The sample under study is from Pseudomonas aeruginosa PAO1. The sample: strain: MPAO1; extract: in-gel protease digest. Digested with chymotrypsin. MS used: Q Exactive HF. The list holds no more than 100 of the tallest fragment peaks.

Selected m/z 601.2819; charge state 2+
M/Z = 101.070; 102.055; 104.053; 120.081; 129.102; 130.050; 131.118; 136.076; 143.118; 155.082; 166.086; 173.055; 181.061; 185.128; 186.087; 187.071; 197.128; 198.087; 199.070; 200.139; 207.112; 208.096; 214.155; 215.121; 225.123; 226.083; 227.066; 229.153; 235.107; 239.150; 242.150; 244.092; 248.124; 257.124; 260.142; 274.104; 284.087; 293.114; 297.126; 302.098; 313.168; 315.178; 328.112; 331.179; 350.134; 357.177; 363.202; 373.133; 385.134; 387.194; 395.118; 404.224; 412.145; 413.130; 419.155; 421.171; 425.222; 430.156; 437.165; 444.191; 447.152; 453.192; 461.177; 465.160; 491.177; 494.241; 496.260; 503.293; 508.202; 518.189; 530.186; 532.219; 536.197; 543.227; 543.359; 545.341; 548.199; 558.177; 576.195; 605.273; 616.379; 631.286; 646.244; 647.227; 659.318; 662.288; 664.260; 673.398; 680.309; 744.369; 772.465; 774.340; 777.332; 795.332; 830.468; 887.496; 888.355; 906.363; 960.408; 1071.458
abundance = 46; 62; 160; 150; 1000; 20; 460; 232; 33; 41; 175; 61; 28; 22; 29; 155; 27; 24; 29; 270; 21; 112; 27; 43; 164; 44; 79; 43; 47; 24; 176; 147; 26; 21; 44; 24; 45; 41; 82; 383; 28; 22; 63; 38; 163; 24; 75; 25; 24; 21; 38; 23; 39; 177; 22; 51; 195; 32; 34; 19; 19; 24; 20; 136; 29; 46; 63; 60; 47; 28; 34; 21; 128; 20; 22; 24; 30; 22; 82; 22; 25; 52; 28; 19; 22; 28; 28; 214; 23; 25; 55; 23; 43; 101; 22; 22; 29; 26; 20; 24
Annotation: 101.07: imm. Q; 102.06: imm. E; 104.05: imm. M; 120.08: imm. F; 136.08: imm. Y; 166.09: y(1); 214.16: a(2); 225.12: b(2)-NH3; 242.15: b(2); 284.09: internal DGE-H2O; 297.13: y(2); 302.10: internal DGE; 331.18: internal AKM; 350.13: internal GEY; 357.18: b(3); 363.20: internal YAK; 421.17: internal GEYA; 425.22: y(3); 430.16: internal QDGE; 465.16: internal DGEY; 494.24: internal YAKM; 496.26: y(4); 659.32: y(5); 960.41: y(8)
Best match: IQDGEYAKMF
Assignment confidence: 99%
Molecular formula: C54H80N12O17S; Monoisotopic mass: 1200.5485 Da; Mass error: +0.6 ppm; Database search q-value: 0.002; Species: Pseudomonas aeruginosa